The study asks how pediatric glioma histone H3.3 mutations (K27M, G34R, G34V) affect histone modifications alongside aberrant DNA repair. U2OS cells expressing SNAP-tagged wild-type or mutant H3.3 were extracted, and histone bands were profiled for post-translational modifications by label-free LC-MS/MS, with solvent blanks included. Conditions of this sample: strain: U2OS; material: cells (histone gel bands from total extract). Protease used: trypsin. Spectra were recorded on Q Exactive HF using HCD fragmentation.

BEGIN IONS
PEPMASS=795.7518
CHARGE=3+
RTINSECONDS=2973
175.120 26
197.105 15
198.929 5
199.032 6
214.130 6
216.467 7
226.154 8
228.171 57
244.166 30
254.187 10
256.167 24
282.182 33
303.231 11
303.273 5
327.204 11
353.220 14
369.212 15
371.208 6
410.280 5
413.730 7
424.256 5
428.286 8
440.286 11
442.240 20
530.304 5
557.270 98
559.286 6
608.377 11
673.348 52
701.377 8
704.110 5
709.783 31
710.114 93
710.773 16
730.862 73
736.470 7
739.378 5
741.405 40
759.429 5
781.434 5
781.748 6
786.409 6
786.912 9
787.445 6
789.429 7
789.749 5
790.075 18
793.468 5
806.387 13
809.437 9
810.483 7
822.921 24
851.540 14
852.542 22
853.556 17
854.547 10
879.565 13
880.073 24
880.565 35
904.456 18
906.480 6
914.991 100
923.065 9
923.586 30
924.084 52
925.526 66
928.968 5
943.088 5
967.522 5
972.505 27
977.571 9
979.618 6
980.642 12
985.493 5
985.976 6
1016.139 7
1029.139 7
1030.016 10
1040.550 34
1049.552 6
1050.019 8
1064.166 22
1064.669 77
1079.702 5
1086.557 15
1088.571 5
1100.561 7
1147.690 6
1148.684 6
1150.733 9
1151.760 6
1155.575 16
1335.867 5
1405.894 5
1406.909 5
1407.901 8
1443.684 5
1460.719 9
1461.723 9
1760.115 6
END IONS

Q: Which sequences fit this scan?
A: GRIDDLRYQIDDK[+56.0262]PNNQIR (probable)

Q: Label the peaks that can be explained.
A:
ion	m/z
y14++	914.991
b5	557.270
b12++	730.862
y7	925.526
b11++	673.348
y6	741.405
y8	1040.550
internal-K[+56.0262]P	282.182
y15++	972.505
y1	175.120
b13++	822.921
b4	442.240
p-NH3+++	790.075
y9	1155.575
y17++	1086.557
b2-NH3	197.105
internal-K[+56.0262]P-CO	254.187
y16++	1030.016
b7-NH3	809.437
b12 isotope	1461.723
b12	1460.719
b9-NH3	1100.561
b7++	413.730
b2	214.130
y6++	371.208
y14-NH3++	906.480
b9++	559.286
p-H2O+++	789.749
y4	530.304
b12-NH3	1443.684
b16++	985.493

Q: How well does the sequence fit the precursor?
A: Error in ppm: +5.8 (calculated m/z 795.7472).

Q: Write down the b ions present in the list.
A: b2, b4, b5, b7, b9, b11, b12, b13 and b16.

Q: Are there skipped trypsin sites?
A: missed=2; after R2 and R7.